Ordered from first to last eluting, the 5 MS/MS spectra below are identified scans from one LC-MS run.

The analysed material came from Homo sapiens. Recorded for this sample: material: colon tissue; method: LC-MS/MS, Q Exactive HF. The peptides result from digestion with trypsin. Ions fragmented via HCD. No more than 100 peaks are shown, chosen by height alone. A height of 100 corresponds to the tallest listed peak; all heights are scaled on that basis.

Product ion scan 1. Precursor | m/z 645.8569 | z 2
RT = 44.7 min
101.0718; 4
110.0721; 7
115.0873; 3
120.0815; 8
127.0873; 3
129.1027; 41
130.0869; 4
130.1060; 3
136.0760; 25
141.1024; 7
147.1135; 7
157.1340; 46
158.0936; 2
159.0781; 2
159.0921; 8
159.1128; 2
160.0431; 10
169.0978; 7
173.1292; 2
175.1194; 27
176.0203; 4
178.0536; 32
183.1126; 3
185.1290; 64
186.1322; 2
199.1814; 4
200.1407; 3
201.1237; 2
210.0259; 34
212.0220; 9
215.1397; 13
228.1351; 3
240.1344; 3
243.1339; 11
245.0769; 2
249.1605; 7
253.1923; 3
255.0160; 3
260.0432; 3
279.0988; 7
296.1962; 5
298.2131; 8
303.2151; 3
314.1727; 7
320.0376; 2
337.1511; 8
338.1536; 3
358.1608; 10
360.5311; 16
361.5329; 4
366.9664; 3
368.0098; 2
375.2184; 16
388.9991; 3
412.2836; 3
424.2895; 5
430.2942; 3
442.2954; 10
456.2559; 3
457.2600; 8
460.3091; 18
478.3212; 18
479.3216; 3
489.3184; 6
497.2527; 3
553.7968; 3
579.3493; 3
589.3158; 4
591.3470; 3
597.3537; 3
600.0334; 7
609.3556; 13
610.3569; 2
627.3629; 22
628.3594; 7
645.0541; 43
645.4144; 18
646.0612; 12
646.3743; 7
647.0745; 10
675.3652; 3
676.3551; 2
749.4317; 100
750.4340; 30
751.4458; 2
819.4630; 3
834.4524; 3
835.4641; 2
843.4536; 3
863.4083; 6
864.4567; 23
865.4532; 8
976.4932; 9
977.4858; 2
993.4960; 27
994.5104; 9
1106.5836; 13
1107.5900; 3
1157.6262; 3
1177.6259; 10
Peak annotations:
* 175.1194 = y1
* 303.2151 = y2
* 489.3184 = y4
* 749.4317 = y6
* 375.2184 = y6²⁺
* 864.4567 = y7
* 993.4960 = y8
* 497.2527 = y8²⁺
* 1106.5836 = y9
* 553.7968 = y9²⁺
* 1177.6259 = y10
* 589.3158 = y10²⁺
* 185.1290 = b2
* 298.2131 = b3
* 158.0936 = y1-NH3
* 157.1340 = a2
* 215.1397 = int(IE-CO)
* 243.1339 = int(IE)
* 245.0769 = int(ED)
* 314.1727 = int(AIE)
* 358.1608 = int(IED)
* 136.0760 = immonium Y
* 186.1322 = b2 isotope
* 750.4340 = y6 isotope
* 865.4532 = y7 isotope
* 1107.5900 = y9 isotope
Candidates, best first: {"IAIEDPYSVKR": "secure, 99%"}
Share of listed intensity explained: 45%

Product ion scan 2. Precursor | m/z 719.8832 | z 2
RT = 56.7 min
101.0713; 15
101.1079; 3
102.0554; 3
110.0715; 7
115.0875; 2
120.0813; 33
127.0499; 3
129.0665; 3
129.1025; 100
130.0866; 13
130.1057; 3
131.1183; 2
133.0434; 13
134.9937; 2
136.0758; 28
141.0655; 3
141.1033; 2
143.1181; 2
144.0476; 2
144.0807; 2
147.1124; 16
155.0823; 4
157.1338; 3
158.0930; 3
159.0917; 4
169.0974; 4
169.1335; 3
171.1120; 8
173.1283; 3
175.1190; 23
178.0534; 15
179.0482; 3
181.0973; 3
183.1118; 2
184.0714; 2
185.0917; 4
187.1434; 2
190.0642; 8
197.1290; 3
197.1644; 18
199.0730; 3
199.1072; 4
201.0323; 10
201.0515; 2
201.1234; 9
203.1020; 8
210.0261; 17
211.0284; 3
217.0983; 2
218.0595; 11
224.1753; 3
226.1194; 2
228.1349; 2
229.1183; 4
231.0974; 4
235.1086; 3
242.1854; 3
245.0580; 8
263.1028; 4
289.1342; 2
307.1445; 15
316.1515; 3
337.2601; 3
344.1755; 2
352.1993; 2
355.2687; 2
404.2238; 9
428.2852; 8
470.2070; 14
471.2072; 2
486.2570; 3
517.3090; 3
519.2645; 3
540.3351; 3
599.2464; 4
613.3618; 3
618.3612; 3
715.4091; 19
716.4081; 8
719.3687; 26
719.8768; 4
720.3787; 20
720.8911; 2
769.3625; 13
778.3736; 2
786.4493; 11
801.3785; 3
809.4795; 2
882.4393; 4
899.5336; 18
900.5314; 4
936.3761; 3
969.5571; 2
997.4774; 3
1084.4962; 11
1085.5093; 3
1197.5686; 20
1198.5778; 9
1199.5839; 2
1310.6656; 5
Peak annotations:
* 147.1124 = y1
* 307.1445 = y2
* 470.2070 = y3
* 599.2464 = y4
* 769.3625 = y6
* 882.4393 = y7
* 997.4774 = y8
* 1084.4962 = y9
* 1197.5686 = y10
* 1310.6656 = y11
* 242.1854 = b2
* 355.2687 = b3
* 969.5571 = b9
* 129.1025 = y1-H2O
* 130.0866 = y1-NH3
* 289.1342 = y2-H2O
* 224.1753 = b2-H2O
* 337.2601 = b3-H2O
* 101.1079 = a1
* 316.1515 = int(LSD)
* 102.0554 = immonium E
* 133.0434 = immonium C(cam)
* 136.0758 = immonium Y
* 130.1057 = y1-H2O isotope
* 471.2072 = y3 isotope
* 1198.5778 = y10 isotope
* 1199.5839 = y10 2nd isotope
Candidates, best first: {"KILSDIGLEYC(+57.02)K": "secure, 99%"}
Share of listed intensity explained: 40%

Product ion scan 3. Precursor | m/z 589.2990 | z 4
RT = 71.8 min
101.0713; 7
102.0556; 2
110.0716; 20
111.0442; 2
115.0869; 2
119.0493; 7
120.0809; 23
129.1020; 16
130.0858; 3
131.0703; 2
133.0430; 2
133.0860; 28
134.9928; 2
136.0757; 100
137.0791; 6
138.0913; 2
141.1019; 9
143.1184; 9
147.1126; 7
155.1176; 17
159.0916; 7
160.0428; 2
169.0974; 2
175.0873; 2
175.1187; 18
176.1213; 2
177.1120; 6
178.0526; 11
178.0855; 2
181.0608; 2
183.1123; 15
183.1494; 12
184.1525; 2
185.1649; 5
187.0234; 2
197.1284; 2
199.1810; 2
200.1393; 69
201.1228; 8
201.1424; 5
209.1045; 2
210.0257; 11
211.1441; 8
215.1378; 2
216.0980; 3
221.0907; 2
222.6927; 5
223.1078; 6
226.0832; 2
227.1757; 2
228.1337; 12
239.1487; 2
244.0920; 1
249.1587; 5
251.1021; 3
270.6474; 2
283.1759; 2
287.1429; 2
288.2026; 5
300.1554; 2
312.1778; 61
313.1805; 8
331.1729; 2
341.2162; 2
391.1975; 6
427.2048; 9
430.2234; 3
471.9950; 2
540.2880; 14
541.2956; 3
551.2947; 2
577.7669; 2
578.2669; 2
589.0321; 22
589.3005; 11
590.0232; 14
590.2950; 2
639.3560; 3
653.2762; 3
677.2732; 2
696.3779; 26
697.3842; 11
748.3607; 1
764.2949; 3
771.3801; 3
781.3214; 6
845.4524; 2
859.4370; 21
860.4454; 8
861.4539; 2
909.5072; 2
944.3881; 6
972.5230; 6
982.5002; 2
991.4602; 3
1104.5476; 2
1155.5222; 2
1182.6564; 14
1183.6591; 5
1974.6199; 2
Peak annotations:
* 175.1187 = y1
* 312.1778 = y2
* 427.2048 = y3
* 540.2880 = y4
* 270.6474 = y4²⁺
* 639.3560 = y5
* 696.3779 = y6
* 859.4370 = y7
* 430.2234 = y7²⁺
* 972.5230 = y8
* 1182.6564 = y10
* 228.1337 = b2
* 391.1975 = b3
* 200.1393 = a2
* 141.1019 = int(AP-CO)
* 169.0974 = int(AP)
* 183.1494 = int(PL-CO)
* 199.1810 = int(LL-CO)
* 209.1045 = int(HA)
* 211.1441 = int(PL)
* 216.0980 = int(SQ)
* 221.0907 = int(YG)
* 223.1078 = int(YS-CO)
* 227.1757 = int(LL)
* 244.0920 = int(QD)
* 251.1021 = int(YS)
* 101.0713 = immonium Q
* 110.0716 = immonium H
* 136.0757 = immonium Y
* 137.0791 = immonium Y isotope
* 176.1213 = y1 isotope
* 184.1525 = int(PL-CO) isotope
* 201.1424 = a2 isotope
* 313.1805 = y2 isotope
* 541.2956 = y4 isotope
* 697.3842 = y6 isotope
* 860.4454 = y7 isotope
* 861.4539 = y7 2nd isotope
* 1183.6591 = y10 isotope
Candidates, best first: {"NLYSQDNQHAPLLYGVLDHR at M+1": "probable, 90%"}
Share of listed intensity explained: 61%

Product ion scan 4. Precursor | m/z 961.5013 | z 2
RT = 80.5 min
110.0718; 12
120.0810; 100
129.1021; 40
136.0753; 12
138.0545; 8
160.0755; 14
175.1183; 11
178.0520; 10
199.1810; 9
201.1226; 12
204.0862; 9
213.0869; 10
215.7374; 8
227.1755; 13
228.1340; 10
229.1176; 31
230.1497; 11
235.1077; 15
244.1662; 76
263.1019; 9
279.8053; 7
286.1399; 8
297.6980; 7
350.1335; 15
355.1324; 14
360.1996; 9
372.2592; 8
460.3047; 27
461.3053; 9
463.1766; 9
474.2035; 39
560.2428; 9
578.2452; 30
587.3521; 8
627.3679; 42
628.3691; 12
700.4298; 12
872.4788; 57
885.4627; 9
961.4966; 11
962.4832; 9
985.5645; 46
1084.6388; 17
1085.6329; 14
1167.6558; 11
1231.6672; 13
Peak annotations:
* 244.1662 = y2
* 372.2592 = y3
* 587.3521 = y5
* 700.4298 = y6
* 872.4788 = y8
* 985.5645 = y9
* 1084.6388 = y10
* 1231.6672 = y11
* 229.1176 = b2
* 578.2452 = b5
* 129.1021 = y1-H2O
* 560.2428 = b5-H2O
* 201.1226 = a2
* 961.4966 = parent²⁺
* 228.1340 = int(IN)
* 230.1497 = int(TK)
* 235.1077 = int(FS)
* 263.1019 = int(DF)
* 286.1399 = int(LGD)
* 350.1335 = int(DFS)
* 120.0810 = immonium F
* 1085.6329 = y10 isotope
Candidates, best first: {"IDFSDIM(+15.99)VLGDINTKPK": "secure, 99%"}
Share of listed intensity explained: 63%

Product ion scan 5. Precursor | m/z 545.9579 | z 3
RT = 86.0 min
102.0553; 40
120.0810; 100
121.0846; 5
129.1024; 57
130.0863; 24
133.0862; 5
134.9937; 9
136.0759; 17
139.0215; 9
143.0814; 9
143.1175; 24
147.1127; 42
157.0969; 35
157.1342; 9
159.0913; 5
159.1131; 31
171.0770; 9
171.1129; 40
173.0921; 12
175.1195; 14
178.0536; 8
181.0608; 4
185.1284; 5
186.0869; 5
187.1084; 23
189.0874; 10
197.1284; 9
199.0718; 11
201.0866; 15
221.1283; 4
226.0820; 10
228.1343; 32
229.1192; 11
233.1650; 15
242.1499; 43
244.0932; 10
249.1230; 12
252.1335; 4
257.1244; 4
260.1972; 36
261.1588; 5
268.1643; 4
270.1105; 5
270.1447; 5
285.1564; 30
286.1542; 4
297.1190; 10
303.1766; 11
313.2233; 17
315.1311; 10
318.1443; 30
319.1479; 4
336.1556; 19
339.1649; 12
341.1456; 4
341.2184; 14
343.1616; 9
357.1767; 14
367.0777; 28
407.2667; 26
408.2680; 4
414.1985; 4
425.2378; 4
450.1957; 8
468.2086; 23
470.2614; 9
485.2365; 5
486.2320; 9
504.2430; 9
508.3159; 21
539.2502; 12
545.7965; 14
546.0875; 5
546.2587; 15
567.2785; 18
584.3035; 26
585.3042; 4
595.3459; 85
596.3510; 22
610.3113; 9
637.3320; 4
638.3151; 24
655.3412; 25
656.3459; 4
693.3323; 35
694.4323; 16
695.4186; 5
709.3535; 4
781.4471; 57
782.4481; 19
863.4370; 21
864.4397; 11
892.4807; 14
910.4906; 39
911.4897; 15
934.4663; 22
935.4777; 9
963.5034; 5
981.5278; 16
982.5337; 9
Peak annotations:
* 147.1127 = y1
* 260.1972 = y2
* 407.2667 = y3
* 508.3159 = y4
* 595.3459 = y5
* 781.4471 = y7
* 910.4906 = y8
* 981.5278 = y9
* 171.1129 = b2
* 242.1499 = b3
* 341.2184 = b4
* 470.2614 = b5
* 584.3035 = b6
* 655.3412 = b7
* 129.1024 = y1-H2O
* 130.0863 = y1-NH3
* 892.4807 = y8-H2O
* 567.2785 = b6-NH3
* 637.3320 = b7-H2O
* 638.3151 = b7-NH3
* 709.3535 = b8-NH3
* 143.1175 = a2
* 313.2233 = a4
* 143.0814 = int(AA)
* 159.1131 = int(SV-CO)
* 171.0770 = int(ST-H2O)
* 173.0921 = int(AE-CO)
* 186.0869 = int(NA)
* 187.1084 = int(SV)
* 189.0874 = int(ST)
* 201.0866 = int(AE)
* 221.1283 = int(TF-CO)
* 226.0820 = int(EN-H2O)
* 228.1343 = int(GAV)
* 229.1192 = int(VE)
* 233.1650 = int(FL-CO)
* 244.0932 = int(EN)
* 249.1230 = int(TF)
* 257.1244 = int(NAA)
* 261.1588 = int(FL)
* 297.1190 = int(ENA-H2O)
* 315.1311 = int(ENA)
* 318.1443 = int(STF-H2O)
* 336.1556 = int(STF)
* 343.1616 = int(VEN)
* 357.1767 = int(GAVE)
* 414.1985 = int(AVEN)
* 102.0553 = immonium E
* 120.0810 = immonium F
* 121.0846 = immonium F isotope
* 319.1479 = int(STF-H2O) isotope
* 408.2680 = y3 isotope
* 585.3042 = b6 isotope
* 596.3510 = y5 isotope
* 656.3459 = b7 isotope
* 782.4481 = y7 isotope
* 911.4897 = y8 isotope
* 982.5337 = y9 isotope
Candidates, best first: {"LGAVENAAESVSTFLK": "secure, 99%"}
Share of listed intensity explained: 71%